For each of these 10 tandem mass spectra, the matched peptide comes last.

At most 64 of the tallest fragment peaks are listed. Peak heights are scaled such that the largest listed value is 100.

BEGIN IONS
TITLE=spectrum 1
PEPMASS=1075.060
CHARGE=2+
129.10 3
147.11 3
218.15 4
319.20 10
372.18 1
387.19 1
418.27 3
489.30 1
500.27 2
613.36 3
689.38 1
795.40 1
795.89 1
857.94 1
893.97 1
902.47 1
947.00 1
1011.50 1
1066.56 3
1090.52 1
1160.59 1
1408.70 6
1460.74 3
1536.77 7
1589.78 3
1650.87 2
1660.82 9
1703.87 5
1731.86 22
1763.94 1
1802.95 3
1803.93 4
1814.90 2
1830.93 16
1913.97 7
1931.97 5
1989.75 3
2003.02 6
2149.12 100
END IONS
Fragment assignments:
m/z 129.10: y1-18
m/z 147.11: y1
m/z 218.15: y2
m/z 319.20: y3
m/z 372.18: int. EEL
m/z 387.19: b3
m/z 418.27: y4
m/z 489.30: y5
m/z 500.27: b4
m/z 613.36: b5
m/z 689.38: y7
m/z 795.40: b13^2
m/z 1066.56: parent-17^2
m/z 1160.59: y11
m/z 1408.70: y13
m/z 1460.74: b12
m/z 1536.77: y14
m/z 1589.78: b13
m/z 1660.82: b14
m/z 1731.86: b15
m/z 1830.93: b16
m/z 1913.97: b17-18
m/z 1931.97: b17
m/z 2003.02: b18
m/z 2149.12: parent
Best candidate: KEELLQTFAREDEAAVTAK (confidence 99%)
Theoretical neutral mass: 2148.1063 Da | Share of listed intensity explained: 89% | Bond coverage: 12 of 18 | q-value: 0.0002 | Observed mass: 2148.105 Da

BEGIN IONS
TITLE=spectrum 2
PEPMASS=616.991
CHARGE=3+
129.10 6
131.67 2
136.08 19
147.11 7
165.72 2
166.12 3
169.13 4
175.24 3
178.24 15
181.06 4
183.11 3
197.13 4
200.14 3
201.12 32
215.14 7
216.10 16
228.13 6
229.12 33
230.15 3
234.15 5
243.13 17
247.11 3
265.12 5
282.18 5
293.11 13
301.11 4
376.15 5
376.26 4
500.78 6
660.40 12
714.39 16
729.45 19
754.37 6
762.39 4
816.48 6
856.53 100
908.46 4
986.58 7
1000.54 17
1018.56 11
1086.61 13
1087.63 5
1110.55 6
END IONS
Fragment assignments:
m/z 129.10: y1-18
m/z 136.08: imm(Y)
m/z 147.11: y1
m/z 169.13: int. PV-28
m/z 197.13: int. PV
m/z 201.12: a2
m/z 215.14: int. EI-28
m/z 229.12: b2
m/z 230.15: int. TK
m/z 243.13: int. EI
m/z 265.12: int. EY-28
m/z 293.11: int. EY
m/z 376.26: y3
m/z 660.40: y6
m/z 754.37: y13^2
m/z 856.53: y8
m/z 1086.61: y10
Best candidate: VEIEYETEPVANVTKK (confidence 90%)
Theoretical neutral mass: 1847.9517 Da | Share of listed intensity explained: 61% | Bond coverage: 7 of 15 | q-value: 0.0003 | Observed mass: 1847.951 Da

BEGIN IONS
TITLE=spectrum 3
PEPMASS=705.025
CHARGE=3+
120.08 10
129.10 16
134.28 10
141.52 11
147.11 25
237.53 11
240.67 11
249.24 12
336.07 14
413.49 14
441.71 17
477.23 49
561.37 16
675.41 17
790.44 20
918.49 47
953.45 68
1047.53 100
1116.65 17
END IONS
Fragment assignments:
m/z 129.10: y1-18
m/z 147.11: y1
m/z 441.71: b7^2
m/z 477.23: b8^2
m/z 561.37: y5
m/z 675.41: y6
m/z 790.44: y7
m/z 918.49: y8
m/z 953.45: b8
m/z 1047.53: y9
Best candidate: LLHEQM(ox)NALEQDNSTLIK (confidence 90%)
Theoretical neutral mass: 2112.0521 Da | Share of listed intensity explained: 77% | Bond coverage: 8 of 17 | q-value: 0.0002 | Observed mass: 2112.053 Da

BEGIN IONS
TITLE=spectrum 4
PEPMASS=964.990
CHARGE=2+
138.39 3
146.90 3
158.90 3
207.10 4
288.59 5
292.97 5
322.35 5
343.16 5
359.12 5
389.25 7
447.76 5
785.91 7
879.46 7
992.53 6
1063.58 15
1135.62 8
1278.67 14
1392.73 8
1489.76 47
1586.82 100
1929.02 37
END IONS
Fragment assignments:
m/z 343.16: b3
m/z 389.25: y3
m/z 879.46: y7
m/z 992.53: y8
m/z 1063.58: y9
m/z 1278.67: y12
m/z 1392.73: y13
m/z 1489.76: y14
m/z 1586.82: y15
Best candidate: LDNPPNGSAALFIDDTLR (confidence 90%)
Theoretical neutral mass: 1927.9640 Da | Share of listed intensity explained: 70% | Bond coverage: 8 of 17 | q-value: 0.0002 | Observed mass: 1927.965 Da

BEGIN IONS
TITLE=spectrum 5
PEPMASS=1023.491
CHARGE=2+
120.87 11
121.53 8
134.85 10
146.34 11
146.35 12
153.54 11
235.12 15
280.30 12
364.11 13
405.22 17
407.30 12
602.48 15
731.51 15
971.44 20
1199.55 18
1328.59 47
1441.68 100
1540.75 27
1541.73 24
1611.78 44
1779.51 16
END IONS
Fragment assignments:
m/z 235.12: int. PH
m/z 405.22: int. PHAV
m/z 971.44: y8
m/z 1199.55: y10
m/z 1328.59: y11
m/z 1441.68: y12
m/z 1540.75: y13
m/z 1611.78: y14
Best candidate: EAPHAVIELDNYGMPFSR (confidence 90%)
Theoretical neutral mass: 2044.9677 Da | Share of listed intensity explained: 63% | Bond coverage: 6 of 17 | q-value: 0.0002 | Observed mass: 2044.967 Da

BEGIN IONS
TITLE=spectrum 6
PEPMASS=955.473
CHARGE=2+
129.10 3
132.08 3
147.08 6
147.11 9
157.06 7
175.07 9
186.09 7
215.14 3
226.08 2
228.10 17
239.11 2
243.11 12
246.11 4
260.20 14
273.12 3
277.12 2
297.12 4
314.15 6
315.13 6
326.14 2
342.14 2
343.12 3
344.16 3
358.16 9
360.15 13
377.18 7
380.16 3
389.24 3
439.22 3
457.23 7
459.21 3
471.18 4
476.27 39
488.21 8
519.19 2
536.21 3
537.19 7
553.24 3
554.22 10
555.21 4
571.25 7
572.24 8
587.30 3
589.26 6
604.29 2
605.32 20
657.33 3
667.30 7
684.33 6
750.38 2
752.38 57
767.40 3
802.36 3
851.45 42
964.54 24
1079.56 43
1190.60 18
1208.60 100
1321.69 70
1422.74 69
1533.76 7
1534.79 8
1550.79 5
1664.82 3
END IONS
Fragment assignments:
m/z 129.10: y1-18
m/z 147.08: a2
m/z 147.11: y1
m/z 157.06: b2-18
m/z 175.07: b2
m/z 186.09: int. AN
m/z 215.14: int. TI
m/z 228.10: b3-18
m/z 243.11: int. NQ
m/z 246.11: b3
m/z 260.20: y2
m/z 273.12: int. SAN
m/z 277.12: int. FE
m/z 314.15: int. ANQ
m/z 326.14: int. NQT-18
m/z 342.14: b4-18
m/z 343.12: b4-17
m/z 344.16: int. NQT
m/z 358.16: int. IED
m/z 360.15: b4
m/z 389.24: y3
m/z 457.23: int. EDIV
m/z 459.21: int. TIED
m/z 471.18: b5-17
m/z 476.27: y4
m/z 488.21: b5
m/z 571.25: b6-18
m/z 589.26: b6
m/z 605.32: y5
m/z 684.33: b7-18
m/z 752.38: y6
m/z 851.45: y7
m/z 964.54: y8
m/z 1079.56: y9
m/z 1190.60: y10-18
m/z 1208.60: y10
m/z 1321.69: y11
m/z 1422.74: y12
m/z 1533.76: y13-17
m/z 1550.79: y13
Best candidate: SSANQTIEDIVFESELK (confidence 99%)
Theoretical neutral mass: 1908.9317 Da | Share of listed intensity explained: 87% | Bond coverage: 15 of 16 | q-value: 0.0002 | Observed mass: 1908.931 Da

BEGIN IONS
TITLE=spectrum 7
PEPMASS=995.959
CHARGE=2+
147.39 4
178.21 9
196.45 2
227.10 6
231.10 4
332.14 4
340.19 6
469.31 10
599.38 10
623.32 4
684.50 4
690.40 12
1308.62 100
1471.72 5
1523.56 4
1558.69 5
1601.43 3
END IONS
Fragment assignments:
m/z 227.10: int. PE
m/z 231.10: b2
m/z 332.14: b3
m/z 690.40: y6
m/z 1308.62: y11
Best candidate: TETTSYPENYDLMGTLR (confidence 90%)
Theoretical neutral mass: 1989.8990 Da | Share of listed intensity explained: 66% | Bond coverage: 4 of 16 | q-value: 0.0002 | Observed mass: 1989.903 Da

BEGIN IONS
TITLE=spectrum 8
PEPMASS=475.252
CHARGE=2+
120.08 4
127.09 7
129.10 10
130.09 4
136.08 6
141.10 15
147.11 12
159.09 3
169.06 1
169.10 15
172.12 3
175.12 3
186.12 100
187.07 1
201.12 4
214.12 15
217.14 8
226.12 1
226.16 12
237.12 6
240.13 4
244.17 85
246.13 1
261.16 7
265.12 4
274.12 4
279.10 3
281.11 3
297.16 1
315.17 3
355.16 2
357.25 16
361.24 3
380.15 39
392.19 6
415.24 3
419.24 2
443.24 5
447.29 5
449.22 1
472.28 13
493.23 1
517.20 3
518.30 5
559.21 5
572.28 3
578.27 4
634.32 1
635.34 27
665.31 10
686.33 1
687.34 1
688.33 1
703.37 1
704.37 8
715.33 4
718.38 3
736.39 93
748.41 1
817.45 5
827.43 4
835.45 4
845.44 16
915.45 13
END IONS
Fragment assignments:
m/z 129.10: y1-18
m/z 130.09: y1-17
m/z 136.08: imm(Y)
m/z 147.11: y1
m/z 186.12: a2
m/z 201.12: int. VT
m/z 214.12: b2
m/z 226.16: y2-18
m/z 237.12: int. TY-28
m/z 244.17: y2
m/z 265.12: int. TY
m/z 279.10: int. YD
m/z 297.16: b3-18
m/z 315.17: b3
m/z 357.25: y3
m/z 380.15: int. TYD
m/z 472.28: y4
m/z 493.23: int. TYDL
m/z 635.34: y5
m/z 688.33: b6-18
m/z 718.38: y6-18
m/z 736.39: y6
m/z 817.45: y7-18
Best candidate: NVTYDLPK (confidence 99%)
Theoretical neutral mass: 948.4916 Da | Share of listed intensity explained: 71% | Bond coverage: 6 of 7 | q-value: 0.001 | Observed mass: 948.489 Da

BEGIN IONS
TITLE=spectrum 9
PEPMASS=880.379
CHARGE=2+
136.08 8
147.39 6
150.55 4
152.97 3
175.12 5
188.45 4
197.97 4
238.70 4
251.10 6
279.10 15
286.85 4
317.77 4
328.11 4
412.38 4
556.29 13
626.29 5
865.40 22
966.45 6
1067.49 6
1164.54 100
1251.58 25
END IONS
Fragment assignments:
m/z 136.08: imm(Y)
m/z 175.12: y1
m/z 251.10: a2
m/z 279.10: b2
m/z 556.29: y4
m/z 626.29: y11^2
m/z 865.40: y7
m/z 966.45: y8
m/z 1067.49: y9
m/z 1164.54: y10
m/z 1251.58: y11
Best candidate: YDETSPTTGHDFFSR (confidence 99%)
Theoretical neutral mass: 1758.7485 Da | Share of listed intensity explained: 83% | Bond coverage: 8 of 14 | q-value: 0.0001 | Observed mass: 1758.743 Da

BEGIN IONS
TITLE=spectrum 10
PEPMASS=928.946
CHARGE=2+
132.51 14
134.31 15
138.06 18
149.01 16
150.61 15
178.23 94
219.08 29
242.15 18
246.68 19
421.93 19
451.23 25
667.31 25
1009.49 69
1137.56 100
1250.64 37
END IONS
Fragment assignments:
m/z 219.08: b2
m/z 242.15: int. LQ
m/z 451.23: y3
m/z 667.31: y5
m/z 1137.56: y9
m/z 1250.64: y10
Best candidate: AM(ox)LQM(ox)IQTLQTDFER (confidence 90%)
Theoretical neutral mass: 1855.8808 Da | Share of listed intensity explained: 46% | Bond coverage: 5 of 14 | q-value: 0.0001 | Observed mass: 1855.877 Da

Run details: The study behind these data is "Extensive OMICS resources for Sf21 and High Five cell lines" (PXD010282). Organisms in this study: Spodoptera frugiperda and Trichoplusia ni. Digestion protease: trypsin. The peak lists were processed by MaxQuant, which moves fragments of known charge to their 1+ m/z.